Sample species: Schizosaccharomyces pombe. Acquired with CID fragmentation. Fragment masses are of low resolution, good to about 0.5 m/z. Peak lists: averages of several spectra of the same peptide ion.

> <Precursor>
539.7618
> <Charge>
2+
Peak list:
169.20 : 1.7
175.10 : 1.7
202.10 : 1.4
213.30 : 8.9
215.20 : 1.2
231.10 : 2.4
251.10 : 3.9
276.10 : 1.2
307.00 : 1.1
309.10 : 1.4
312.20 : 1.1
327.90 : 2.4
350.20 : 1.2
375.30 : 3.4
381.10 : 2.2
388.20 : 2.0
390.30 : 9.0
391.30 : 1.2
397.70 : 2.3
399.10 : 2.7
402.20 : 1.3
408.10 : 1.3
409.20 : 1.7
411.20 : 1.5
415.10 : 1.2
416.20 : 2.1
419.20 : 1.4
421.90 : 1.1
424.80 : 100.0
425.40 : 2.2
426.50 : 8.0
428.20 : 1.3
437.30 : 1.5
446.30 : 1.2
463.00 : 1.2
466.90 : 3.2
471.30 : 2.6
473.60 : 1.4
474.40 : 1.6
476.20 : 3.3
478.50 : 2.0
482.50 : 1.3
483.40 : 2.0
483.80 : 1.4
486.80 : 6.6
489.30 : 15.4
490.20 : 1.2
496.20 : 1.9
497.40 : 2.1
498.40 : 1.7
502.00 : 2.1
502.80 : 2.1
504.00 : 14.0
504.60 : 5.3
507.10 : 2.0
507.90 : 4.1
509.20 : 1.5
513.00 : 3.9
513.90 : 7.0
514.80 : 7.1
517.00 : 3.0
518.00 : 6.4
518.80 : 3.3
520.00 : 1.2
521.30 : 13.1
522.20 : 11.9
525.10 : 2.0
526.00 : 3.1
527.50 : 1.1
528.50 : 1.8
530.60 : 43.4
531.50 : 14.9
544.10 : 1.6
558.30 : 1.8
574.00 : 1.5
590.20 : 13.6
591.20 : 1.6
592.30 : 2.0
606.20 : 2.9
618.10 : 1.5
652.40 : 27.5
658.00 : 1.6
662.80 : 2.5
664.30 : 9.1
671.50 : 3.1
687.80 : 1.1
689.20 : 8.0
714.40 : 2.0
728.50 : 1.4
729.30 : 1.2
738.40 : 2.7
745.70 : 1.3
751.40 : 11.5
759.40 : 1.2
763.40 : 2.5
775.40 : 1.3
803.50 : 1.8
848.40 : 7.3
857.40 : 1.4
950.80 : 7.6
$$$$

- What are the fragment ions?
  [(390.30, "y3"), (489.30, "y4"), (652.40, "y5"), (751.40, "y6"), (848.40, "y7"), (424.80, "y7++"), (231.10, "b2"), (590.20, "b5"), (689.20, "b6"), (471.30, "y4-H2O"), (530.60, "p-H2O++"), (391.30, "y3 13C"), (490.20, "y4 13C"), (591.20, "b5 13C")]

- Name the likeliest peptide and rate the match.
    DDPVYVNTR, 0.99

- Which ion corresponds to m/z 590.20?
  That's b5 at m/z 590.20, in other words the first 5 residues (DDPVY), charge 1+.